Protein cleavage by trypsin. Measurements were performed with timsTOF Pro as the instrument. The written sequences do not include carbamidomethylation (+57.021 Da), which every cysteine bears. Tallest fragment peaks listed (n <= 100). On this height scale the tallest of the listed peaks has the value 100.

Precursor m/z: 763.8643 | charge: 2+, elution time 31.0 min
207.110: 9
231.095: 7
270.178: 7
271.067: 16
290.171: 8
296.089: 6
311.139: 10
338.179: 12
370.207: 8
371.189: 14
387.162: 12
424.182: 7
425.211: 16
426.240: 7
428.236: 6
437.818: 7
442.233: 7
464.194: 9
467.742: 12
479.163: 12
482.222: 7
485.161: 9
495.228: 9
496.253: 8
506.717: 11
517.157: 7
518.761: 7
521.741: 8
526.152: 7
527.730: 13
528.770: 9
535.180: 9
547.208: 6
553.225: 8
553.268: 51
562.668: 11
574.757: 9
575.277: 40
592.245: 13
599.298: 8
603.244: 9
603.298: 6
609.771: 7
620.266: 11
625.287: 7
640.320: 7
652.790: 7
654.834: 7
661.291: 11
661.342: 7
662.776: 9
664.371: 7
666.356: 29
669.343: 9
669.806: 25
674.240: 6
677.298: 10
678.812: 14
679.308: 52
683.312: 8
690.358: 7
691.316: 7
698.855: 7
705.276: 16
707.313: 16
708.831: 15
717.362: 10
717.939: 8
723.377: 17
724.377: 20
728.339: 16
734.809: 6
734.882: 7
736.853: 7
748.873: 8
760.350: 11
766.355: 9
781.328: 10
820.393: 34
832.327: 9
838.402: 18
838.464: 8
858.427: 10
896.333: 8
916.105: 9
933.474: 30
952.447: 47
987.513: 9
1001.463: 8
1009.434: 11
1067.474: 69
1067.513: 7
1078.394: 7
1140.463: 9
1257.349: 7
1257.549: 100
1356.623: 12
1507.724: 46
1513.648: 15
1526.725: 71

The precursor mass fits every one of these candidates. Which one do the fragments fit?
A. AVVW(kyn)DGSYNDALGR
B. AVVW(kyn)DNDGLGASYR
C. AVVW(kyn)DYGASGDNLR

B fits best.

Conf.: strong
Marked peaks: y11 = 1257.549 | prec = 1526.725 | y10 = 1067.474 | y5 = 553.268 | y9 = 952.447 | b5 = 575.277 | y8-H2O = 820.393 | y6 = 666.356 | y12-H2O^2 = 669.806 | y8 = 838.402 | y7 = 723.377 | y13^2 = 728.339 | y3 = 425.211 | y12^2 = 678.812 | y2 = 338.179 | y12 = 1356.623 | y11-H2O^2 = 620.266 | int. W(kyn)DND = 535.180 | y4 = 496.253 | b3 = 270.178